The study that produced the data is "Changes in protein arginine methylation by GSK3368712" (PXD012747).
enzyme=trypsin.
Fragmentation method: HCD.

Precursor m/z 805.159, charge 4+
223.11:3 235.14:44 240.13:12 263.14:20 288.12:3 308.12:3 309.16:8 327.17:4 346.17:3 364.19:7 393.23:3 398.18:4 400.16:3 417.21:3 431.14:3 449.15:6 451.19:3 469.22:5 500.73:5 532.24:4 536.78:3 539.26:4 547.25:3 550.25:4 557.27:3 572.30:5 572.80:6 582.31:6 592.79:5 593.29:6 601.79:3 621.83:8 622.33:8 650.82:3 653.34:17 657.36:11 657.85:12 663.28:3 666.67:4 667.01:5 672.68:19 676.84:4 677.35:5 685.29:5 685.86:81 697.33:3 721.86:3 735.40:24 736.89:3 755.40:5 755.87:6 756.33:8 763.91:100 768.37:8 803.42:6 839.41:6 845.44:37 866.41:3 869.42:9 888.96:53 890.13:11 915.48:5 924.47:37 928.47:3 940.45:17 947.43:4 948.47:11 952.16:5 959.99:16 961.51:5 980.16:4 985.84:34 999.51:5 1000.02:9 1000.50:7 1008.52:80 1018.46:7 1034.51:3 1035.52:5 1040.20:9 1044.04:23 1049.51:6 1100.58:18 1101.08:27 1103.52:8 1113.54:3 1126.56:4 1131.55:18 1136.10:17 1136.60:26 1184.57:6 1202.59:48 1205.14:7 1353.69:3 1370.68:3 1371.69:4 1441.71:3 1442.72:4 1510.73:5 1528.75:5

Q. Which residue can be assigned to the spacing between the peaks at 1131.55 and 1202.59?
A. The residue mass of alanine (A) is 71.04, which matches the gap of 71.04.

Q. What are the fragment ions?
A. 539.26: y5, 536.78: y9^2, 572.30: y10^2, 621.83: y11^2, 657.36: y12^2, 685.86: y13^2, 735.40: y14^2, 763.91: y15^2, 845.44: y16^2, 888.96: y17^2, 924.47: y18^2, 959.99: y19^2, 1008.52: y20^2, 672.68: y20^3, 1044.04: y21^2, 1100.58: y22^2, 1136.10: y23^2, 803.42: y24^3, 890.13: y26^3, 928.47: y27^3, 985.84: y29^3, 263.14: b2, 364.19: b3, 550.25: b5, 947.43: b8, 1018.46: b9, 1131.55: b10, 1202.59: b11, 601.79: b11^2, 1370.68: b13, 1441.71: b14, 1528.75: b15, 1126.56: y10-NH3, 1353.69: y13-NH3, 677.35: y13-NH3^2, 755.40: y15-NH3^2, 915.48: y18-H2O^2, 999.51: y20-H2O^2, 1035.52: y21-NH3^2, 346.17: b3-H2O, 417.21: b4-H2O, 532.24: b5-H2O, 500.73: b9-H2O^2, 1113.54: b10-H2O, 557.27: b10-H2O^2, 1184.57: b11-H2O, 592.79: b11-H2O^2, 676.84: b13-H2O^2, 1510.73: b15-H2O, 755.87: b15-H2O^2, 235.14: a2, 240.13: internal-APA, 288.12: internal-TAD, 308.12: internal-SYG, 327.17: internal-PAAS, 393.23: internal-HALA, 398.18: internal-PYH, 451.19: internal-YTAD, 469.22: internal-PYHA, 547.25: internal-PAASYG, 582.31: internal-PYHAL, 653.34: internal-PYHALA, 572.80: y10^2 isotope, 593.29: b11-H2O^2 isotope, 622.33: y11^2 isotope, 1000.02: y20-H2O^2 isotope, 1101.08: y22^2 isotope, 1136.60: y23^2 isotope, 1371.69: b13 isotope, 1442.72: b14 isotope

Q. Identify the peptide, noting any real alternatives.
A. VYTADPYHALAPAASYGVGAVASLYR[Methyl]GGYSR
Confidence: 98%

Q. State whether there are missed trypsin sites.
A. None.

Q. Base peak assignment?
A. At m/z 763.91: y15^2, corresponding to the last 15 residues (GVGAVASLYRGGYSR), charge 2+.

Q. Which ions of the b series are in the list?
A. b2, b3, b5, b8, b9, b10, b11, b13, b14 and b15.

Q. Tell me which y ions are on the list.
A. y5, y9, y10, y11, y12, y13, y14, y15, y16, y17, y18, y19, y20, y21, y22, y23, y24, y26, y27 and y29.